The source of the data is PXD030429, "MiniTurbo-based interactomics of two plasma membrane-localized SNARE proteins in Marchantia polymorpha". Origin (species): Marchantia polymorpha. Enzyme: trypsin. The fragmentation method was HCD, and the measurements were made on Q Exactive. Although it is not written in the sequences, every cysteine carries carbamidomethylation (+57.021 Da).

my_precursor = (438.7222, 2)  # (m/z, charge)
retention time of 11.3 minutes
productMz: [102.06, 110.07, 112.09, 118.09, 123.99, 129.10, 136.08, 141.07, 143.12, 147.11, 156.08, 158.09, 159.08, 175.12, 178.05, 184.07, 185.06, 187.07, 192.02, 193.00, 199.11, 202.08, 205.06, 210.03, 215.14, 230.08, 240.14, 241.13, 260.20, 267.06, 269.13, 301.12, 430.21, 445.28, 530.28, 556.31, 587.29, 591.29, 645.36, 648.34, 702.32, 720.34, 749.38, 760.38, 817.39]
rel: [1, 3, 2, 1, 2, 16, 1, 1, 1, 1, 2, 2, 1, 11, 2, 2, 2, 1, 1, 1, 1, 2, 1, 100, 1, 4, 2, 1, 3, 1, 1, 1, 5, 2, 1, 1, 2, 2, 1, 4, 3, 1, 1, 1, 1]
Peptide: REMLGDR (0.85)
Elemental formula: C34H61N13O12S | Calculated mass: 875.4283 Da | Explained intensity: 16% | Neutral mass: 875.430 Da | Cleavage: one end was not made by the enzyme
Peak annotations: imm(E) 102.06, imm(R-NH3) 112.09, y1-NH3 158.09, y1 175.12, b2-NH3 269.13, p-NH3^2+ 430.21, b4 530.28, b5 587.29, y5 591.29, b6 702.32, y6 720.34